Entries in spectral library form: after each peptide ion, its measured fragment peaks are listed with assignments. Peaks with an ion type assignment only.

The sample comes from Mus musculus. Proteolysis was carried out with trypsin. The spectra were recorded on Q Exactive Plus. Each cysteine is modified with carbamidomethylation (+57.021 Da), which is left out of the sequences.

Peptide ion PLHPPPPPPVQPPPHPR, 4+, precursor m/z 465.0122
Peak: 167.117 / 9 int(PP-CO); Peak: 169.133 / 18 int(PV-CO); Peak: 175.118 / 11 y1; Peak: 195.113 / 8 int(PP); Peak: 197.128 / 12 int(PV); Peak: 271.657 / 39 b5++; Peak: 302.170 / 10 y5++; Peak: 320.183 / 59 b6++;
Peak: 325.187 / 18 int(PVQ); Peak: 348.202 / 11 b3; Peak: 350.697 / 17 y6++; Peak: 368.710 / 35 b7++; Peak: 406.214 / 12 y7-NH3++; Peak: 417.234 / 18 b8++; Peak: 422.240 / 14 int(PPVQ); Peak: 445.255 / 26 b4;
Peak: 506.282 / 17 y4; Peak: 512.788 / 8 y9++; Peak: 542.308 / 32 b5; Peak: 561.311 / 66 y10++; Peak: 603.333 / 29 y5; Peak: 609.839 / 9 y11++; Peak: 639.360 / 8 b6; Peak: 700.387 / 100 y6;
Peak: 811.422 / 9 y7-NH3; Peak: 828.449 / 10 y7; Peak: 1024.563 / 11 y9
Confidence: 0.99